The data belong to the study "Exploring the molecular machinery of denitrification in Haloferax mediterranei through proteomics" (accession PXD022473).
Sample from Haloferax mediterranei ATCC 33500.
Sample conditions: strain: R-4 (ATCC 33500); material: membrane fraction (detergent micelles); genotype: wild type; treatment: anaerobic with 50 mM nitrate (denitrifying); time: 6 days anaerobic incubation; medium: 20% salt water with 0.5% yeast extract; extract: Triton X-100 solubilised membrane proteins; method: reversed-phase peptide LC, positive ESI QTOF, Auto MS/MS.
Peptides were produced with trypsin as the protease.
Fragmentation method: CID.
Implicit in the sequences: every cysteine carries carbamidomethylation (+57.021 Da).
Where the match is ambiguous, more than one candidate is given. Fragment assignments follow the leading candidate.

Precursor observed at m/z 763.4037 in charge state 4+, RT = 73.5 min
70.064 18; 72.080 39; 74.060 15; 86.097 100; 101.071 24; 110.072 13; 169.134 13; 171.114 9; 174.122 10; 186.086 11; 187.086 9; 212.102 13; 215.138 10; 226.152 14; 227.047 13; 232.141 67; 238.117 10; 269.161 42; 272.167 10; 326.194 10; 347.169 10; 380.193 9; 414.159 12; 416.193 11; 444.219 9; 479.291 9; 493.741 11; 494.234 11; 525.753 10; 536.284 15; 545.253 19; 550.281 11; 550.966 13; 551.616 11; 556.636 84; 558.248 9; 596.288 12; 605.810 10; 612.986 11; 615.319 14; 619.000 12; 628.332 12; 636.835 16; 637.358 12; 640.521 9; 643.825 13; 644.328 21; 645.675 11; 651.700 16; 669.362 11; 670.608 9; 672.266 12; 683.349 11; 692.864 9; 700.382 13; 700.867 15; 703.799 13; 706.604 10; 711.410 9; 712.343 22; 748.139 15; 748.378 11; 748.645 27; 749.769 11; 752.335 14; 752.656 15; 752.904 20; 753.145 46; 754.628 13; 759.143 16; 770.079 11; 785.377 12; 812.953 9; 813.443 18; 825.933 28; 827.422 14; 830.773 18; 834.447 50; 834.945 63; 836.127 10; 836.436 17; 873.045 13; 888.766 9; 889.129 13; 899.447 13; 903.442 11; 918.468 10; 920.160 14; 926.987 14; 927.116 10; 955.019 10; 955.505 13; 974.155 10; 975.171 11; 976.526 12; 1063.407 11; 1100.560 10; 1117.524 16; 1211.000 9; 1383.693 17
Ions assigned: immonium L/I (86.097), y15^3 (556.636), y2 (232.141), y15^2+i (834.945), y15^2 (834.447), immonium V (72.080), y15-NH3^2 (825.933), immonium Q (101.071), b6 (545.253), immonium P (70.064), b14 (1383.693), prec-NH3^4 (759.143), immonium T (74.060), y17^2 (926.987), y11^2 (615.319), y13^2 (700.382), immonium H (110.072), y12^2 (643.825), y18^2 (976.526), b13^2 (628.332), b10^2 (493.741), y7-H2O^2 (416.193), b11^2 (550.281), b14-H2O^2 (683.349), y3 (347.169), y17-NH3^2 (918.468), y23^3 (836.127), b2 (171.114)
Top hit: LGTASDPKDTIVGQPK[+43.0058]LGLGPLHTTYDGR [40%]
Measured neutral mass: 3049.586 Da